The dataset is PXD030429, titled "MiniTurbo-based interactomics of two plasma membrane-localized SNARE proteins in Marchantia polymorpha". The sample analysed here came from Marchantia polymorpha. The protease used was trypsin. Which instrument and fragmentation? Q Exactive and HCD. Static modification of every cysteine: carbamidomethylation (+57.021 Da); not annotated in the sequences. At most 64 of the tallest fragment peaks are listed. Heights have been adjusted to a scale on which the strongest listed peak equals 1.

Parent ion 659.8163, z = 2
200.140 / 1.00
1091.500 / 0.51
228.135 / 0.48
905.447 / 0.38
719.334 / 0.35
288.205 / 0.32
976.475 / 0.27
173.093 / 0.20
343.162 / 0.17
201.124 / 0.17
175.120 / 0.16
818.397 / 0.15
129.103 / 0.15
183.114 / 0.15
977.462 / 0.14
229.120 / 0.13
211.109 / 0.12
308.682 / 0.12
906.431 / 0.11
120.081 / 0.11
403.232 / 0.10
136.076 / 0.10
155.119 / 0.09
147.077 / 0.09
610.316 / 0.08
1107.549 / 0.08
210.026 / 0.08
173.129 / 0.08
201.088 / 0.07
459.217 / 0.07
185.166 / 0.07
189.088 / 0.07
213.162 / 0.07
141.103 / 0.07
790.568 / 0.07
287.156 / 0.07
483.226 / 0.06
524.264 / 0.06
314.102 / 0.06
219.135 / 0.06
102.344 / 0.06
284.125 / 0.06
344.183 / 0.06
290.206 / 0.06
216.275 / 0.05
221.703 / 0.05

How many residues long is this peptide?
The peptide has 12 residues.

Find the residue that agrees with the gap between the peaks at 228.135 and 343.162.
The residue matching the gap of 115.027 is aspartate (D), residue mass 115.027.

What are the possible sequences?
* NLDASVSNDDLR (almost certain, 99%)

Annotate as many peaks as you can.
- y1, 175.120
- y2, 288.205
- y3, 403.232
- y6, 719.334
- y7, 818.397
- y9, 976.475
- y10, 1091.500
- b2, 228.135
- b3, 343.162
- b2-NH3, 211.109
- b5-H2O, 483.226
- a2, 200.140
- int. LD-CO, 201.124
- int. LD, 229.120

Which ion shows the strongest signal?
The signal at m/z 200.140 corresponds to a2, namely the first 2 residues (NL), charge 1+, minus CO.